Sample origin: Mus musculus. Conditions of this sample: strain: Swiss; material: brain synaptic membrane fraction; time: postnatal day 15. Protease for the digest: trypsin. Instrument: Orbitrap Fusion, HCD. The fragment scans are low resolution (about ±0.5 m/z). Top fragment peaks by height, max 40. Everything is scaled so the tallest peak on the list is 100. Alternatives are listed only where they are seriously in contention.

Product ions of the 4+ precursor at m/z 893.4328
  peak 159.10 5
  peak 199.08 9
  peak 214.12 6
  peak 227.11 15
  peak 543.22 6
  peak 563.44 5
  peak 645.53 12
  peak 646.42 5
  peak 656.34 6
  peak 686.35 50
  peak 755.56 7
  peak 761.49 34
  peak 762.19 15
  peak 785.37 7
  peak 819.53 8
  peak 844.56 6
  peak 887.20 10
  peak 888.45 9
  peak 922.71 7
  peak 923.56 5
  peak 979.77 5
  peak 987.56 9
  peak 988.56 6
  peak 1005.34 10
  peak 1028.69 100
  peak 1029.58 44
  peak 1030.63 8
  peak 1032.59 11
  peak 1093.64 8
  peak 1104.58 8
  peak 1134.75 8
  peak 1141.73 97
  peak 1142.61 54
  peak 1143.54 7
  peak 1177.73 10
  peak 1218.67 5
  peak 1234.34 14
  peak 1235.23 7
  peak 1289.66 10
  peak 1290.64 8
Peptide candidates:
1. LGDGSLLYSVVNAPEPDADEEETHPVDLSSLSSK, probability 0.90
Modifications: none; Elemental formula: C153H240N38O60; Precursor error: +3.5 ppm; Intensity explained: 61%; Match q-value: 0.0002; Protein match: Bromodomain-containing protein 9 (Brd9, Q3UQU0); Species: Mus musculus; Measured neutral mass: 3569.702 Da
Annotated peaks:
543.22 → b6
645.53 → b13++
656.34 → b7
686.35 → y19+++
761.49 → y21+++
887.20 → y16++
922.71 → y17++
987.56 → b10-H2O
988.56 → b10-H2O 13C
1005.34 → b10
1028.69 → y19++
1032.59 → y10
1104.58 → b11
1141.73 → y21++
1218.67 → b12
1234.34 → y23++
1289.66 → b13
1290.64 → b13 13C